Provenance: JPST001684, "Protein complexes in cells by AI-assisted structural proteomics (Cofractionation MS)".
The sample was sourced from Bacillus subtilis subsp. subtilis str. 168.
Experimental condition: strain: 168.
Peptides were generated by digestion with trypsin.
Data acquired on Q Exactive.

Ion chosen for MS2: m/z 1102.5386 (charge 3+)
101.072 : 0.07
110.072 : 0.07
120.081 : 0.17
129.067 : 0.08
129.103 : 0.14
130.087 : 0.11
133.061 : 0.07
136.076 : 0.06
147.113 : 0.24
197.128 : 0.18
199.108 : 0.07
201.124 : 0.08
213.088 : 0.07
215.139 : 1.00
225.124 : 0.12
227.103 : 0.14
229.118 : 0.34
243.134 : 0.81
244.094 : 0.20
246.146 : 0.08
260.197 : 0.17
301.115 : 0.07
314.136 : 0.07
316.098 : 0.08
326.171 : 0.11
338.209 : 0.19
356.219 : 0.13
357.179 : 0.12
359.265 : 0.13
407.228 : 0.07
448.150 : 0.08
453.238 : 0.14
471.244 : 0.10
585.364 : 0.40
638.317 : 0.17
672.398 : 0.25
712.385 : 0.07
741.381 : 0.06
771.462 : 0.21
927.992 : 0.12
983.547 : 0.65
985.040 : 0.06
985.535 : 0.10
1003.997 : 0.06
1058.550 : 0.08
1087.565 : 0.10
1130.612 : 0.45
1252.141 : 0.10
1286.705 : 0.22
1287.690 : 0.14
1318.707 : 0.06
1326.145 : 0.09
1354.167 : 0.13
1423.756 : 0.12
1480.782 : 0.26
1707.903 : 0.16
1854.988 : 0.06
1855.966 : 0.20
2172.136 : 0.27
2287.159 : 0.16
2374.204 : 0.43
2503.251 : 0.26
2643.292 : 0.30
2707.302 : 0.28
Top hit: EILDQGM[+15.9949]ESDGFIFNLGHGVFPDVSPEVLK
Probability: 0.99
Mods: oxidation on M7
Elemental formula: C149H225N35O48S
Precursor error: -0.7 ppm
Share of listed intensity explained: 84%
Backbone bonds with an ion: 21 of 29
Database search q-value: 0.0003
Precursor neutral mass: 3304.594 Da
Order taken from the database: E1-I2, G6-M7, G11-I13, N15-L16, G19-V20, P22-D23, P26-E27
Assignments: y1 147.11, y2 260.20, y3 359.27, y5 585.36, y6 672.40, y7 771.46, y9 983.55, y10 1130.61, y12 1286.71, y13 1423.76, y13(2+) 712.39, y14 1480.78, y16 1707.90, y17 1854.99, y17(2+) 927.99, y20 2172.14, y21 2287.16, y22 2374.20, y23 2503.25, y23(2+) 1252.14, y25 2707.30, y25(2+) 1354.17, b2 243.13, b3 356.22, b4 471.24, y1-H2O 129.10, y1-NH3 130.09, b2-H2O 225.12, b3-H2O 338.21, b4-H2O 453.24, b6-H2O 638.32, a2 215.14, int. PE-CO 199.11, int. LD-CO 201.12, int. PD 213.09, int. PE 227.10, int. LD 229.12, int. DQ 244.09, int. DQG 301.12, int. SPE 314.14, int. PEV 326.17, int. LDQ 357.18, int. DQGM[+15.9949] 448.15, imm Q 101.07, imm H 110.07, imm F 120.08